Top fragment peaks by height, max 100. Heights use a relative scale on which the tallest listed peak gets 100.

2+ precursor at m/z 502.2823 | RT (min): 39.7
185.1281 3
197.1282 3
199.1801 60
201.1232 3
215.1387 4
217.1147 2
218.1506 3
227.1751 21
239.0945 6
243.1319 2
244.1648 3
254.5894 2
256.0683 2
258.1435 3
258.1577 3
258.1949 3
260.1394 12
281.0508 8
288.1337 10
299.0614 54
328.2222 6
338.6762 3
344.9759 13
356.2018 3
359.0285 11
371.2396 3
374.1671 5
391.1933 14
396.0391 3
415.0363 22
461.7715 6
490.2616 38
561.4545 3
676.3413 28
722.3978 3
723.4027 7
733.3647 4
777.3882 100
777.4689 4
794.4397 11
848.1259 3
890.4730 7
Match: LITWVTDR
Estimated confidence: 99%
PTMs: none; Calculated mass: 1002.5498 Da; Precursor error: +0.2 ppm; Matched intensity: 62%; Bonds covered: 5 of 7; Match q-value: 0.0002; Protein's organism: Chlorobaculum tepidum; Neutral mass: 1002.550 Da; Order not shown by the fragments: T6-R8
Assigned peaks:
m/z 391.19: y3
m/z 490.26: y4
m/z 676.34: y5
m/z 338.68: y5++
m/z 777.39: y6
m/z 890.47: y7
m/z 227.18: b2
m/z 328.22: b3
m/z 374.17: y3-NH3
m/z 199.18: a2
m/z 197.13: int(IT-H2O)
m/z 201.12: int(VT)
m/z 215.14: int(IT)
m/z 260.14: int(TW-CO)
m/z 288.13: int(TW)

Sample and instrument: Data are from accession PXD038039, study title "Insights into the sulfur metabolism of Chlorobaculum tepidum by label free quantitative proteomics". The sample is from Chlorobaculum tepidum TLS. Experimental condition: material: extracellular sulfur globules; time: 20 hours post incubation. Enzymatic digestion was performed using trypsin. Note that fragmentation was by HCD.